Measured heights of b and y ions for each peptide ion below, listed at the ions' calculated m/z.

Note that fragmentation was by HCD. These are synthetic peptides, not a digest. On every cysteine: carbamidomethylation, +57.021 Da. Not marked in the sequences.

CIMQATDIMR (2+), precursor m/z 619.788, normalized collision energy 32
175.119 -> I=0.21 y(1) / 274.122 -> I=0.66 b(2) / 306.159 -> I=0.06 y(2) / 405.162 -> I=0.12 b(3) / 417.711 -> I=0.01 y(7)²⁺ /
419.243 -> I=0.19 y(3) / 483.231 -> I=0.02 y(8)²⁺ / 533.221 -> I=0.03 b(4) / 534.270 -> I=0.09 y(4) / 604.258 -> I=0.01 b(5) /
635.318 -> I=0.22 y(5) / 706.355 -> I=0.47 y(6) / 820.333 -> I=0.01 b(7) / 834.414 -> I=0.37 y(7) / 965.454 -> I=1.00 y(8) /
1078.538 -> I=0.02 y(9)

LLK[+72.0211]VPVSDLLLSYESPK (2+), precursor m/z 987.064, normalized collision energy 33
147.113 -> I=0.01 y(1) / 227.175 -> I=0.10 b(2) / 244.166 -> I=0.07 y(2) / 331.198 -> I=0.06 y(3) / 427.292 -> I=1.00 b(3) /
460.240 -> I=0.02 y(4) / 525.297 -> I=0.01 y(9)²⁺ / 526.360 -> I=0.07 b(4) / 623.304 -> I=0.07 y(5) / 710.336 -> I=0.16 y(6) /
724.388 -> I=0.02 y(13)²⁺ / 823.420 -> I=0.10 y(7) / 936.504 -> I=0.06 y(8) / 1049.588 -> I=0.06 y(9) / 1164.615 -> I=0.03 y(10) /
1251.647 -> I=0.11 y(11) / 1350.715 -> I=0.03 y(12) / 1447.768 -> I=0.73 y(13) / 1546.836 -> I=0.08 y(14) / 1746.952 -> I=0.01 y(15)

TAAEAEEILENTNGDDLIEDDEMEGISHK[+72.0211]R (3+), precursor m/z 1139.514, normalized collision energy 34
173.092 -> I=0.89 b(2) / 175.119 -> I=1.00 y(1) / 244.129 -> I=0.23 b(3) / 373.172 -> I=0.46 b(4) / 444.209 -> I=0.31 b(5) /
512.294 -> I=0.33 y(3) / 573.251 -> I=0.33 b(6) / 599.326 -> I=0.77 y(4) / 702.294 -> I=0.38 b(7) / 769.432 -> I=0.78 y(6) /
898.474 -> I=0.64 y(7) / 1029.515 -> I=0.45 y(8) / 1388.611 -> I=0.51 y(11) / 1517.654 -> I=0.65 y(12) / 1630.738 -> I=0.36 y(13)

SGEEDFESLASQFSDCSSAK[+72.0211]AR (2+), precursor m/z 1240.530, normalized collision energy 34
145.061 -> I=0.32 b(2) / 175.119 -> I=1.00 y(1) / 246.156 -> I=0.57 y(2) / 274.103 -> I=0.61 b(3) / 403.146 -> I=0.37 b(4) /
446.272 -> I=0.55 y(3) / 517.309 -> I=0.34 y(4) / 518.173 -> I=0.61 b(5) / 604.341 -> I=0.40 y(5) / 665.241 -> I=0.39 b(6) /
691.373 -> I=0.60 y(6) / 794.284 -> I=0.40 b(7) / 881.316 -> I=0.27 b(8) / 994.400 -> I=0.10 b(9) / 1065.437 -> I=0.16 b(10)

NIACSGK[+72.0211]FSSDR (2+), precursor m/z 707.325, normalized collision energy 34
175.119 -> I=0.48 y(1) / 228.134 -> I=0.90 b(2) / 290.146 -> I=0.03 y(2) / 299.171 -> I=0.37 b(3) / 377.178 -> I=0.08 y(3) /
464.210 -> I=0.29 y(4) / 611.278 -> I=0.46 y(5) / 811.394 -> I=0.13 y(6) / 868.416 -> I=0.56 y(7) / 955.448 -> I=1.00 y(8)

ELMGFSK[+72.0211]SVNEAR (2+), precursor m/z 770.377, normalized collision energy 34
175.119 -> I=0.32 y(1) / 243.134 -> I=0.42 b(2) / 246.156 -> I=0.23 y(2) / 375.199 -> I=0.05 y(3) / 431.196 -> I=0.03 b(4) /
438.233 -> I=0.04 y(7)²⁺ / 481.749 -> I=0.05 y(8)²⁺ / 489.242 -> I=0.20 y(4) / 578.264 -> I=0.02 b(5) / 588.310 -> I=0.17 y(5) /
649.314 -> I=0.03 y(11)²⁺ / 675.342 -> I=0.67 y(6) / 875.458 -> I=0.35 y(7) / 962.490 -> I=1.00 y(8) / 1109.559 -> I=0.34 y(9) /
1166.580 -> I=0.95 y(10) / 1297.620 -> I=0.40 y(11)

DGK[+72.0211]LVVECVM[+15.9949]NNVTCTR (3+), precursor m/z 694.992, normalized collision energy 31
173.056 -> I=0.02 b(2) / 175.119 -> I=0.20 y(1) / 187.090 -> I=0.01 b(3)²⁺ / 276.167 -> I=0.13 y(2) / 342.700 -> I=0.01 b(6)²⁺ /
373.172 -> I=1.00 b(3) / 486.256 -> I=0.25 b(4) / 555.755 -> I=0.01 y(9)²⁺ / 585.324 -> I=0.19 b(5) / 636.313 -> I=0.01 y(5) /
684.393 -> I=0.10 b(6) / 700.292 -> I=0.01 y(11)²⁺ / 749.826 -> I=0.01 y(12)²⁺ / 750.356 -> I=0.01 y(6) / 773.866 -> I=0.01 b(13)²⁺ /
799.360 -> I=0.01 y(13)²⁺ / 813.435 -> I=0.04 b(7) / 864.399 -> I=0.01 y(7) / 904.405 -> I=0.08 b(15)²⁺ / 984.471 -> I=0.01 y(16)²⁺